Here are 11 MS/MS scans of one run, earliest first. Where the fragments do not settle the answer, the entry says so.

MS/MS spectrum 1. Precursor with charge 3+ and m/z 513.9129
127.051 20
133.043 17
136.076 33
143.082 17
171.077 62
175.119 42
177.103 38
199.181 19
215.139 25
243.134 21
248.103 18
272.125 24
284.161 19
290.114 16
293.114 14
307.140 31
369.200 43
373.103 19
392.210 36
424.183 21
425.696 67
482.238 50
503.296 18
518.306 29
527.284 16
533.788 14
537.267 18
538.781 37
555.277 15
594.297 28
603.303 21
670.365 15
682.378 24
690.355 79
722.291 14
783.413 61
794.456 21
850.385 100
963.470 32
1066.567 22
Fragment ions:
518.306  y4
425.696  y7^2+ +C(cam)GD
963.470  y8 +L
482.238  y8^2+
538.781  y9^2+ +L
603.303  y10^2+ +E
850.385  b6
594.297  y10-H2O^2+
307.140  a2
215.139  EL-CO internal
243.134  EL internal
293.114  YE internal
133.043  Imm-C(cam)
136.076  Imm-Y
Proposed peptide: (cam)-NYELLC(cam)GDNTRK (moderate)

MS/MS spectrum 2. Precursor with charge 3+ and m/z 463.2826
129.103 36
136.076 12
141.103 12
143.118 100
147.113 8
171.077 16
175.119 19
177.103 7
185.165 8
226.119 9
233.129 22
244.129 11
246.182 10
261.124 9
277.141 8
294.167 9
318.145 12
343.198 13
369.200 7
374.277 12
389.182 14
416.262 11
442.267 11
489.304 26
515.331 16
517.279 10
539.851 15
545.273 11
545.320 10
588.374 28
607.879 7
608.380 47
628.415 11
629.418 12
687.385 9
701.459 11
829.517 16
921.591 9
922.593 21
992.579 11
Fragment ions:
147.113  y1 +K
246.182  y2 +V
374.277  y3 +K
489.304  y4 +D
588.374  y5 +V
701.459  y6 +L
829.517  y8 +GA
992.579  y9 +Y
545.320  y10^2+ +P
687.385  b6
129.103  y1-H2O
141.103  b2-H2O^2+
143.118  a1
233.129  PY-CO internal
244.129  DK internal
261.124  PY internal
318.145  PYG internal
343.198  VDK internal
389.182  PYGA internal
442.267  VDKV internal
136.076  Imm-Y
Proposed peptide: (cam)-LKPYGALVDKVK (moderate)

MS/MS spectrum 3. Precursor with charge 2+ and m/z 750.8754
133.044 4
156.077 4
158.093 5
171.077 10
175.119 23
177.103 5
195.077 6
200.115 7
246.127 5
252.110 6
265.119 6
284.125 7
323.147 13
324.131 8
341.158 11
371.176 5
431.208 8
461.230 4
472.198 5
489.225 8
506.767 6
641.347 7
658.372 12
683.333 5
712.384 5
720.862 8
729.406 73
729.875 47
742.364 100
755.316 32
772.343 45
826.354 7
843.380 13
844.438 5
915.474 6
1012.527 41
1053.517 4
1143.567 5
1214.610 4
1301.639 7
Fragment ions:
175.119  y1 +R
658.372  y5
729.406  y6 +A
844.438  y7 +D
915.474  y8 +A
1012.527  y9 +P
506.767  y9^2+
1143.567  y10 +M
1214.610  y11 +A
1301.639  y12 +S
200.115  b1 +(carb)-R
489.225  b4 +SAM
772.343  b7 +PAD
843.380  b8 +A
1053.517  b10 +PL
158.093  y1-NH3
431.208  y3-NH3
641.347  y5-NH3
712.384  y6-NH3
341.158  b3-NH3
472.198  b4-NH3
755.316  b7-NH3
826.354  b8-NH3
461.230  a4
742.364  prec-NH3^2+
284.125  PAD internal
371.176  PLC(cam) internal
133.044  Imm-C(cam)
Proposed peptide: (carb)-RSAMPADAPLC(cam)LR (high)
Molecular formula: C61H105N21O19S2; Share of listed intensity explained: 79%; Protein match: Fibromodulin (FMOD, Q06828)

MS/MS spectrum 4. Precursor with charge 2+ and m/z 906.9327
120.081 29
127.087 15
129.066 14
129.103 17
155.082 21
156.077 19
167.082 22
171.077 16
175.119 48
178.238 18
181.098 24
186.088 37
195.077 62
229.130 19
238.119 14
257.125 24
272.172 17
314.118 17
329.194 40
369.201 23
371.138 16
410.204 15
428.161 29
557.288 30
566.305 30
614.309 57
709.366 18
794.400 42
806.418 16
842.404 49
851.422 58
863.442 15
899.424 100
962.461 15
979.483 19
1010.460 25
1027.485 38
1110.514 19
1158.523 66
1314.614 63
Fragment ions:
175.119  y1 +R
272.172  y2 +P
329.194  y3 +G
557.288  y5 +PM
614.309  y6 +G
842.404  y8 +PM
899.424  y9 +G
1027.485  y10 +Q
1158.523  y11 +M
1314.614  y13 +GV
129.066  b2 +AG
186.088  b3 +G
257.125  b4 +A
1010.460  y10-NH3
229.130  a4
127.087  GP-CO internal
155.082  GP internal
Proposed peptide: AGGAQ(deam)LGVMQGPMGPMGPR (very high)
Molecular formula: C75H125N23O23S3; Share of listed intensity explained: 54%; Protein match: Collagen alpha-1(II) chain (COL2A1, P02458)

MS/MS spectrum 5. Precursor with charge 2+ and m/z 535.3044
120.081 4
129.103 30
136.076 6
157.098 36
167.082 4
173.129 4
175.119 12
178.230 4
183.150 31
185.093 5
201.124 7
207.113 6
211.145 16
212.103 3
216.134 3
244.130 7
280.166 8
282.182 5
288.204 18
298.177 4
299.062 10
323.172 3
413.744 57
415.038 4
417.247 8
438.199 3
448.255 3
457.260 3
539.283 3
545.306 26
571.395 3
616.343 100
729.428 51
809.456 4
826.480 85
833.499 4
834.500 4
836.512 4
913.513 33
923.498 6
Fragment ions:
175.119  y1 +R
288.204  y2 +L
417.247  y3 +E
545.306  y4 +Q
616.343  y5 +A
729.428  y6 +L
826.480  y7 +P
413.744  y7^2+
913.513  y8 +S
457.260  y8^2+
157.098  b1 +(carb)-L
244.130  b2 +S
809.456  y7-NH3
448.255  y8-H2O^2+
323.172  b3-H2O
129.103  a1
216.134  a2
167.082  SP-H2O internal
183.150  PL-CO internal
185.093  SP internal
211.145  PL internal
280.166  SPL-H2O internal
282.182  PLA internal
298.177  SPL internal
539.283  PLAQE internal
Proposed peptide: (carb)-LSPLAQELR (high)
Molecular formula: C46H80N14O15; Share of listed intensity explained: 89%; Protein match: Apolipoprotein A-I (APOA1, P15497)

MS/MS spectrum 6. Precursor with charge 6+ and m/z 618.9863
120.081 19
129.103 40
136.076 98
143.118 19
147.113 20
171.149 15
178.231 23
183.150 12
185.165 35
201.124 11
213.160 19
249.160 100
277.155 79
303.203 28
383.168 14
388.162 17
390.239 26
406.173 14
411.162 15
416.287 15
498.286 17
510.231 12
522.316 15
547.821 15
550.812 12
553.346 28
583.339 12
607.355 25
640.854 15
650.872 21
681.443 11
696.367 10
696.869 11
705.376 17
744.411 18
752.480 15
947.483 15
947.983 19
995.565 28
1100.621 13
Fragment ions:
147.113  y1 +K
303.203  y3 +GV
416.287  y4 +L
553.346  y5 +H
681.443  y6 +K
752.480  y7 +A
995.565  y9 +NE
498.286  y9^2+
547.821  y10^2+ +V
583.339  y11^2+ +A
640.854  y12^2+ +D
705.376  y13^2+ +E
947.483  y18^2+
277.155  b2 +YL
390.239  b3 +I
129.103  y1-H2O
696.367  y13-H2O^2+
947.983  b17-NH3^2+
249.160  a2
185.165  IV-CO internal
201.124  VT internal
213.160  IV internal
388.162  C(cam)GGL internal
411.162  TDGH internal
136.076  Imm-Y
696.869  y13-H2O^2+ iso1
Proposed peptide: YLIVVTDGHPLEGYKEPC(cam)GGLEDAVNEAKHLGVK via the M+1 peak (high)
Molecular formula: C165H259N43O52S; Share of listed intensity explained: 76%; Protein match: Collagen alpha-1(VI) chain (COL6A1, P12109)

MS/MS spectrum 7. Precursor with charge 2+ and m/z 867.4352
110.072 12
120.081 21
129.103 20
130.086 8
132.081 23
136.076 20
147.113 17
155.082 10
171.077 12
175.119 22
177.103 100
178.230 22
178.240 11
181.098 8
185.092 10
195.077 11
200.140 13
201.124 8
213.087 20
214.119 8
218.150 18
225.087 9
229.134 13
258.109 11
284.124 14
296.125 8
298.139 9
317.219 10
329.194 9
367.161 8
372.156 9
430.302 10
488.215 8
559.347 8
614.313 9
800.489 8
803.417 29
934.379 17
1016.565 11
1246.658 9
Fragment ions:
147.113  y1 +K
218.150  y2 +A
317.219  y3 +V
430.302  y4 +L
559.347  y5 +E
800.489  y7 +LQ
1016.565  y9 +TD
1246.658  y11 +TE
488.215  b4
934.379  b8
129.103  y1-H2O
130.086  y1-NH3
200.140  y2-H2O
201.124  y2-NH3
177.103  a1
185.092  PD-CO internal
213.087  PD internal
258.109  QE internal
284.124  PDA internal
120.081  Imm-F
Proposed peptide: (cam)-FPDATETDLQELVAK (moderate)

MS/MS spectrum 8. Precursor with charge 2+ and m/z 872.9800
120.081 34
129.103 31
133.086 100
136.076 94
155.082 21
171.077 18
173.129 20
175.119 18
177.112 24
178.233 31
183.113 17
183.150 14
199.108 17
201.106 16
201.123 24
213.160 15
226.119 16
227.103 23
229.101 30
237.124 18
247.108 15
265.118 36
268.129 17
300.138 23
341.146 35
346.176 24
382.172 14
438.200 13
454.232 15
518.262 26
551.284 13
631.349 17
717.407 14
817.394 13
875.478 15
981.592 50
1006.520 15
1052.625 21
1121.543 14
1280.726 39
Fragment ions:
981.592  y9
1052.625  y10 +A
1280.726  y12 +PM
201.123  b2 +VT
183.113  b2-H2O
346.176  b3-H2O
173.129  a2
226.119  APG internal
300.138  PMA internal
518.262  PGSYL internal
631.349  PGSYLI internal
136.076  Imm-Y
Proposed peptide: VTYTPMAPGSYLISIK(+4) (high)
Molecular formula: C81H125[2H]4N17O23S; Share of listed intensity explained: 37%; Protein match: Filamin-A (FLNA, P21333)

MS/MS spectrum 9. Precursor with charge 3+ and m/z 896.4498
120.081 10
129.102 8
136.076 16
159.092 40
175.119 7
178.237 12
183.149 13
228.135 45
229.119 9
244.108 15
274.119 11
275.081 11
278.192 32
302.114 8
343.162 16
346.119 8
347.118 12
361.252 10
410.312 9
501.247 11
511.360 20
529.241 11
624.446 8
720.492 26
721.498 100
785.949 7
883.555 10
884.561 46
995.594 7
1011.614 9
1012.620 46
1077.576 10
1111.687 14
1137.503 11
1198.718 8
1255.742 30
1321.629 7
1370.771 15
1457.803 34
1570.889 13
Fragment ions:
278.192  y2 +PR(+6)
410.312  y3 +K(+4)
511.360  y4 +T
624.446  y5 +I
721.498  y6 +P
361.252  y6^2+
884.561  y7 +Y
1012.620  y8 +Q
1111.687  y9 +V
1198.718  y10 +S
1255.742  y11 +G
1370.771  y12 +D
1457.803  y13 +S
1570.889  y14 +L
785.949  y14^2+
228.135  b3 +GGL
343.162  b4 +D
529.241  b5 +W
995.594  y8-NH3
501.247  a5
229.119  LD internal
244.108  GW internal
274.119  DW-CO internal
275.081  C(cam)N internal
302.114  DW internal
346.119  C(cam)NA internal
347.118  WC(cam) internal
136.076  Imm-Y
159.092  Imm-W
Proposed peptide: GGLDWC(cam)NAGWLSDGSVQYPITK(+4)PR(+6) (very high)
Molecular formula: C113[13C]6H173[2H]4N33O36S; Share of listed intensity explained: 83%; Protein match: Hyaluronan and proteoglycan link protein 1 (HAPLN1, P10915)

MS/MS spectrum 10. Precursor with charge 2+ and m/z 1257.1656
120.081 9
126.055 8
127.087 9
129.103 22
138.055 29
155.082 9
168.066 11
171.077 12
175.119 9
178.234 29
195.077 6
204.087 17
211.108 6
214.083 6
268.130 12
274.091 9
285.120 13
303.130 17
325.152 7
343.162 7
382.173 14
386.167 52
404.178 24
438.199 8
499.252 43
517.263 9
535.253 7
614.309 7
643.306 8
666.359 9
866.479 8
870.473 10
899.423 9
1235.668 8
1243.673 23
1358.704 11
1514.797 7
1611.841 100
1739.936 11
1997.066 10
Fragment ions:
175.119  y1 +R
666.359  y6
866.479  y8 +TV
1243.673  y11 +YTI
1358.704  y12 +D
1514.797  y14 +GV
1611.841  y15 +P
1739.936  y16 +K
870.473  y16^2+
1997.066  y19 +SGL
303.130  b3 +(carb)-STA
404.178  b4 +T
517.263  b5 +I
214.083  b2-H2O
285.120  b3-H2O
386.167  b4-H2O
499.252  b5-H2O
643.306  b7-H2O
127.087  PG-CO internal
155.082  PG internal
Proposed peptide: (carb)-STATISGLKPGVDYTITVYAVTGR (low)

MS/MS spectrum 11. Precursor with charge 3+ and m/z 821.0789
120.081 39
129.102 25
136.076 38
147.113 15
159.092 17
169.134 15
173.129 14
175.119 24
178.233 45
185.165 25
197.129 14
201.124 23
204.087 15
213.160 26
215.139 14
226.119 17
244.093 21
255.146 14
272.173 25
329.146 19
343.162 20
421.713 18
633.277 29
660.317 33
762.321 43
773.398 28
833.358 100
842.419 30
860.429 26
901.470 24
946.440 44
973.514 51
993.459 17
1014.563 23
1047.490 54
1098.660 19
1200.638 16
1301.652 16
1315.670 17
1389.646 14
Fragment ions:
175.119  y1 +R
272.173  y2 +P
633.277  y5 +SNC(cam)
762.321  y6 +E
833.358  y7 +A
946.440  y8 +I
1047.490  y9 +T
1389.646  y12 +NDL
660.317  b5
773.398  b6 +L
860.429  b7 +S
973.514  b8 +I
1301.652  b11 +VND
255.146  y2-NH3
842.419  b7-H2O
421.713  b7-H2O^2+
173.129  LS-CO internal
185.165  VL-CO internal
197.129  LT-H2O internal
201.124  LS internal
213.160  VL internal
215.139  LT internal
329.146  VND internal
343.162  NDL internal
Proposed peptide: (carb)-M(ox)RDVVLSIVNDLTIAESNC(cam)PR (moderate)

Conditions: Organism of origin: Homo sapiens. Experimental condition: material: nucleus pulposus; clinical group: adolescent idiopathic scoliosis (young, non-degenerated); treatment: ex vivo explant culture with heavy arginine and lysine in hypoxia (1% oxygen); time: 7 days; medium: arginine- and lysine-free alpha-MEM with 10% dialysed FBS, Arg6 and Lys4. Proteolysis was carried out with trypsin. These are HCD spectra acquired on Orbitrap Fusion Lumos.